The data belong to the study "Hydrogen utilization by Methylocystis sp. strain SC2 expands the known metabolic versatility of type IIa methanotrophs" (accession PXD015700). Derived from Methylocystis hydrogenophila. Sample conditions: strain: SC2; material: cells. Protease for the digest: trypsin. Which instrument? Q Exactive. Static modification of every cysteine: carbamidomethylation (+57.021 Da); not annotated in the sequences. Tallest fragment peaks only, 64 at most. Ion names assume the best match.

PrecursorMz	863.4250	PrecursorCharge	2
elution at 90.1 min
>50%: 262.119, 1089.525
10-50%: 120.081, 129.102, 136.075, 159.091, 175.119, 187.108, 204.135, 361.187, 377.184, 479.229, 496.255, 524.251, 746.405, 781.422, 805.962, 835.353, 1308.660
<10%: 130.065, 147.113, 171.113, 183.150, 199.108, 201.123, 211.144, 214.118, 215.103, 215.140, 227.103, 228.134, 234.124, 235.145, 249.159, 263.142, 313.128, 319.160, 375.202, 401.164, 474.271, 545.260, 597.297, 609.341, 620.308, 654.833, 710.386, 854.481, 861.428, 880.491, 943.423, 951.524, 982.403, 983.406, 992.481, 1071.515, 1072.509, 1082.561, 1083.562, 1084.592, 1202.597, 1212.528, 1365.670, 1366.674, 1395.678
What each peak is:
m/z 147.11: y1
m/z 746.41: y7
m/z 861.43: y8
m/z 992.48: y9
m/z 1089.53: y10
m/z 545.26: y10++
m/z 262.12: b2
m/z 361.19: b3
m/z 524.25: b4
m/z 129.10: y1-H2O
m/z 201.12: y2-NH3
m/z 1071.52: y10-H2O
m/z 620.31: b5-NH3
m/z 234.12: a2
m/z 496.26: a4
m/z 183.15: internal-IP-CO
m/z 187.11: internal-E(+14.02)A-CO
m/z 211.14: internal-IP
m/z 214.12: internal-NV
m/z 215.10: internal-E(+14.02)A
m/z 377.18: internal-NVY
m/z 120.08: immonium F
m/z 136.08: immonium Y
First choice: FNVYIPMDGSLQE(+14.02)AK
Estimated probability: 80%
Could also be: something else - 20%
Observed mass: 1724.835 Da